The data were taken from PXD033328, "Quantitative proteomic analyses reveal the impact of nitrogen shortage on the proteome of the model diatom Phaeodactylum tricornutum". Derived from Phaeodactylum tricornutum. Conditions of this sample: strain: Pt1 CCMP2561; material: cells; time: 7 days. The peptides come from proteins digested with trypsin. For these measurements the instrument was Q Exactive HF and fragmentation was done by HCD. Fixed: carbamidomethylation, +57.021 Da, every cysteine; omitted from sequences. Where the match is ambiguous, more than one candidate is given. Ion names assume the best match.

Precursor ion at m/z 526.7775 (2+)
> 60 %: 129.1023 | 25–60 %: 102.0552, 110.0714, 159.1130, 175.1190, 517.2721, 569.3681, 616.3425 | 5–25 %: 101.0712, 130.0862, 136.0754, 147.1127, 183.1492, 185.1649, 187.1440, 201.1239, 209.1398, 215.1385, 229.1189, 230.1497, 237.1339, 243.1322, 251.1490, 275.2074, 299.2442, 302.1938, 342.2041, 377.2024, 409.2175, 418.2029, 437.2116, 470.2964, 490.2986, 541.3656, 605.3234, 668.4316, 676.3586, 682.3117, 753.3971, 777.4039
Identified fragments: y1 +R (175.1190), y4 +AGD (418.2029), y5 +V (517.2721), y6 +V (616.3425), y7 +H (753.3971), y7++ (377.2024), b4 (437.2116), a4 (409.2175), imm H (110.0714)
Candidates:
1. ADLHVVAGDR [almost certain]
Modified residues: none
Formula: C44H73N15O15
Mass error: -0.6 ppm
Intensity explained: 28%
Backbone bonds with an ion: 5 of 9
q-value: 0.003
Protein: persulfide dioxygenase (GLO_1, B7GDI2)
Residues: 85-94
Taxon: Phaeodactylum tricornutum
Measured neutral mass: 1051.540 Da
Order taken from the database: A1-L3, A7-D9